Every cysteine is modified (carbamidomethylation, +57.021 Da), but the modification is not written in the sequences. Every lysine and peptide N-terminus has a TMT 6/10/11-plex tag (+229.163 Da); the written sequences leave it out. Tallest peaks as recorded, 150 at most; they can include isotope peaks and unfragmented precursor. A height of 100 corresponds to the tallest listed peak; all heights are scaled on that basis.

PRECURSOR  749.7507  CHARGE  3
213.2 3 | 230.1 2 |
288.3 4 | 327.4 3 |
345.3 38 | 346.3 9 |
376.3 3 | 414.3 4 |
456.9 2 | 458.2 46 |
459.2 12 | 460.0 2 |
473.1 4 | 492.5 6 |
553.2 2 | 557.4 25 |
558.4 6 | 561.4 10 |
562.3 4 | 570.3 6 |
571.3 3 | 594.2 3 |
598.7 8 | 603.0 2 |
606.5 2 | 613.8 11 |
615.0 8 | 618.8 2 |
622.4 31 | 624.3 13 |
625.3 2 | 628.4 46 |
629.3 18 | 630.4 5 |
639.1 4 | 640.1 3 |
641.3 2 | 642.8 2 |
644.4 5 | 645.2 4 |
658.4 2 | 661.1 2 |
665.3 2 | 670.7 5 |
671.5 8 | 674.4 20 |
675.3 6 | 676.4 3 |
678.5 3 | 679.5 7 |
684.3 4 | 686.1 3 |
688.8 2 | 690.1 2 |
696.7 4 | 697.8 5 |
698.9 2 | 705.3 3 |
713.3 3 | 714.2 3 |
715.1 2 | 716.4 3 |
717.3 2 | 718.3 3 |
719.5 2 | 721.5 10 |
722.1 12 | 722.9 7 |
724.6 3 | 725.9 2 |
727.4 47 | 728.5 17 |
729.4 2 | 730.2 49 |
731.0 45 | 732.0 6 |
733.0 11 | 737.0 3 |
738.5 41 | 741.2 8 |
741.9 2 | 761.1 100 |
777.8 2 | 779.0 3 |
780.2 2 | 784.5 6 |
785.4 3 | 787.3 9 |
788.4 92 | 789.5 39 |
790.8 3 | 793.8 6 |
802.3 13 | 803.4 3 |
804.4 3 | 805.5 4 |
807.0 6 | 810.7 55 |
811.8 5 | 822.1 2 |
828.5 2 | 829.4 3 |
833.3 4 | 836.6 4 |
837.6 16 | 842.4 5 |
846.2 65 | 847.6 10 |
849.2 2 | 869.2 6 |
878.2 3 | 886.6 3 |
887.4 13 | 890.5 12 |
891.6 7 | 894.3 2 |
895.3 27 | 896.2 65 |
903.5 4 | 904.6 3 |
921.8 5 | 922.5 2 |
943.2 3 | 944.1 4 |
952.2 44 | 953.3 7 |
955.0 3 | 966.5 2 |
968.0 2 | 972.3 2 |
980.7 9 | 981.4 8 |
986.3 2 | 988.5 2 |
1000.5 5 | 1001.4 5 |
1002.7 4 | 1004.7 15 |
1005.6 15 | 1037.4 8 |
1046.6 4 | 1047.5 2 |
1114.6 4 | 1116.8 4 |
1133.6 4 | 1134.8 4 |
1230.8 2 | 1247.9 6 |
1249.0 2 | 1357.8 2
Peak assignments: 345.3 = y3, 458.2 = y4, 557.4 = y5, 628.4 = y6, 727.4 = y7, 890.5 = y8, 1004.7 = y9, 1133.6 = y10, 624.3 = y11^2, 730.2 = y13^2, 787.3 = y14^2, 414.3 = b2, 561.4 = b3, 674.4 = b4, 788.4 = b5, 1000.5 = b7, 1114.6 = b8, 622.4 = b9^2, 761.1 = b11^2, 810.7 = b12^2, 846.2 = b13^2, 895.3 = b14^2, 952.2 = b15^2, 980.7 = b16^2, 1037.4 = b17^2, 721.5 = y13-H2O^2, 613.8 = b9-H2O^2 or b9-NH3^2, 459.2 = y4 isotope, 558.4 = y5 isotope, 562.3 = b3 isotope, 629.3 = y6 isotope, 675.3 = b4 isotope, 728.5 = y7 isotope, 789.5 = b5 isotope, 891.6 = y8 isotope
Peptide candidates: {"ALFLNPDNENYVAVIGLR": "99%"}
Theoretical neutral mass: 2246.2262 Da; Precursor error: +1.8 ppm; Intensity explained: 59%; Backbone bonds with an ion: 15 of 17; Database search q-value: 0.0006; Protein: Auxin transport protein BIG (PAPYR_8637, A0ABQ8UET3); Protein's organism: Paratrimastix pyriformis; Cleavage: one end was not made by the enzyme

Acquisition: The biological source of the sample is Paratrimastix pyriformis. Sample details: material: cells; tmt channels: differential centrifugation subcellular fractions (LOPIT). The peptides come from proteins digested with trypsin. Which instrument and fragmentation? Orbitrap Fusion and CID. Expect fragment mass errors of up to 0.5 m/z.